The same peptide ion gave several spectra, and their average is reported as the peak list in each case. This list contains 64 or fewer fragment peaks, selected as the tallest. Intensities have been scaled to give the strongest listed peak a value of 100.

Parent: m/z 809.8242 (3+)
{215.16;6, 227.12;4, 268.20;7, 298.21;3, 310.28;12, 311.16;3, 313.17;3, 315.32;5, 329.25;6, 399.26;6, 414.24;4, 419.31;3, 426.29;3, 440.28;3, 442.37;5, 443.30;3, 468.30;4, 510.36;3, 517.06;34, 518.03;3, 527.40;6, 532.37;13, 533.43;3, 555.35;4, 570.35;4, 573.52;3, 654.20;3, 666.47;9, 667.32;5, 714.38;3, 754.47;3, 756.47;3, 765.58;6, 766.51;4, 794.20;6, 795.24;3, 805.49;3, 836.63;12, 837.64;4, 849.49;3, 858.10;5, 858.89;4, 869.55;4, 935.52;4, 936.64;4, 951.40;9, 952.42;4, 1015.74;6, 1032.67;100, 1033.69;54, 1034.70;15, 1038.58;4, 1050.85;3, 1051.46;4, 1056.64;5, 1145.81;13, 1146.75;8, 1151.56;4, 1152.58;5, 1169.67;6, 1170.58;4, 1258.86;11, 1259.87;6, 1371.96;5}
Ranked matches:
  LTLAQWQSQLLIPVAVKPL(+6.02)FR	confident
Modifications: a heavy SILAC label on L19
Bonds covered: 14 of 20
From protein: Tat proofreading chaperone DmsD (dmsD, P69853)
Location: 184-204
Protein's organism: Escherichia coli
Peak annotations:
{215.16;6 [b2], 227.12;4 [?], 268.20;7 [?], 298.21;3 [?], 310.28;12 [b3-H2O], 311.16;3 [?], 313.17;3 [?], 315.32;5 [?], 329.25;6 [?], 399.26;6 [b4], 414.24;4 [?], 419.31;3 [?], 426.29;3 [?], 440.28;3 [?], 442.37;5 [?], 443.30;3 [?], 468.30;4 [y8++], 510.36;3 [b5-NH3], 517.06;34 [y9++], 518.03;3 [?], 527.40;6 [b5], 532.37;13 [?], 533.43;3 [?], 555.35;4 [?], 570.35;4 [?], 573.52;3 [y10++], 654.20;3 [?], 666.47;9 [y5], 667.32;5 [y5 isotope], 714.38;3 [?], 754.47;3 [?], 756.47;3 [?], 765.58;6 [y6], 766.51;4 [?], 794.20;6 [y14++], 795.24;3 [?], 805.49;3 [?], 836.63;12 [y7], 837.64;4 [y7 isotope], 849.49;3 [?], 858.10;5 [y15++], 858.89;4 [?], 869.55;4 [?], 935.52;4 [?], 936.64;4 [?], 951.40;9 [y16++], 952.42;4 [?], 1015.74;6 [?], 1032.67;100 [y9], 1033.69;54 [y9 isotope], 1034.70;15 [?], 1038.58;4 [b9-H2O], 1050.85;3 [y18++], 1051.46;4 [?], 1056.64;5 [b9], 1145.81;13 [y10], 1146.75;8 [y10 isotope], 1151.56;4 [?], 1152.58;5 [?], 1169.67;6 [b10], 1170.58;4 [b10 isotope], 1258.86;11 [y11], 1259.87;6 [y11 isotope], 1371.96;5 [y12]}

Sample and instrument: The sample was obtained from Escherichia coli. Fragmentation = HCD. Fragment m/z values are accurate only to about 0.5.